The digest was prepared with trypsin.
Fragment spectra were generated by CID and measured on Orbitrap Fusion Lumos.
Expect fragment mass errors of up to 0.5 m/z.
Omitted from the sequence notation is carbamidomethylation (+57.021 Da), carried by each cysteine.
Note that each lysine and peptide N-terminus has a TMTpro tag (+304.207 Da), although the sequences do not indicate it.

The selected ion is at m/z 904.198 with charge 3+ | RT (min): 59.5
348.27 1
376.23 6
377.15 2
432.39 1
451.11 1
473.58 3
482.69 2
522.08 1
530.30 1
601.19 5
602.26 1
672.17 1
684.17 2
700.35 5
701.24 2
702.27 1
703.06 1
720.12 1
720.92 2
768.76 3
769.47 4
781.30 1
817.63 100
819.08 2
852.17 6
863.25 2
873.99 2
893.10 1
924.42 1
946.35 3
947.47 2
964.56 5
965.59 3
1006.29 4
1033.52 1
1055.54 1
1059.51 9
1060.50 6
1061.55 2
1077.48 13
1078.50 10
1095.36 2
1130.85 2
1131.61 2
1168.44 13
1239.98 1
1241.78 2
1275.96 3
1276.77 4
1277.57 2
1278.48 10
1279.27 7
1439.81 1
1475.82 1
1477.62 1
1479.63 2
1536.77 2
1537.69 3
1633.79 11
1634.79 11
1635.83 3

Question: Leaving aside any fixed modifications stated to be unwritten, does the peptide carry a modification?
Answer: No modifications to list.

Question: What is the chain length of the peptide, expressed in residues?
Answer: 16 amino acid residues.

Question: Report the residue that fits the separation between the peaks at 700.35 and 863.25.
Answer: That is a gap of 162.90, so it matches tyrosine (Y) (residue mass 163.06).

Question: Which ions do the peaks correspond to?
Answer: 1536.77 -> y8, 768.76 -> y8++, 1633.79 -> y9 +P, 817.63 -> y9++, 873.99 -> y10++ +I, 1006.29 -> y12++ +YT, 1168.44 -> y15++ +PQV, 376.23 -> b1 +A, 601.19 -> b3 +PQ, 700.35 -> b4 +V, 863.25 -> b5 +Y, 964.56 -> b6 +T, 1077.48 -> b7 +I, 1095.36 -> b14++, 946.35 -> b6-H2O, 1059.51 -> b7-H2O, 377.15 -> b1 isotope, 602.26 -> b3 isotope, 701.24 -> b4 isotope, 947.47 -> b6-H2O isotope, 1078.50 -> b7 isotope, 1537.69 -> y8 isotope, 1634.79 -> y9 isotope

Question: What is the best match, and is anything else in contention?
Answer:
- APQVYTIPPPKEQMAK: 0.99

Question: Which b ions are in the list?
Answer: b1, b3, b4, b5, b6, b7 and b14.

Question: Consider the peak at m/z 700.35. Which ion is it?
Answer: You are looking at b4 at m/z 700.35, which corresponds to the first 4 residues (APQV), charge 1+.

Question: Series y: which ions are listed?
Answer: y8, y9, y10, y12 and y15.

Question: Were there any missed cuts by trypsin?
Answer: Cleavage was missed after K11, for a total of 1.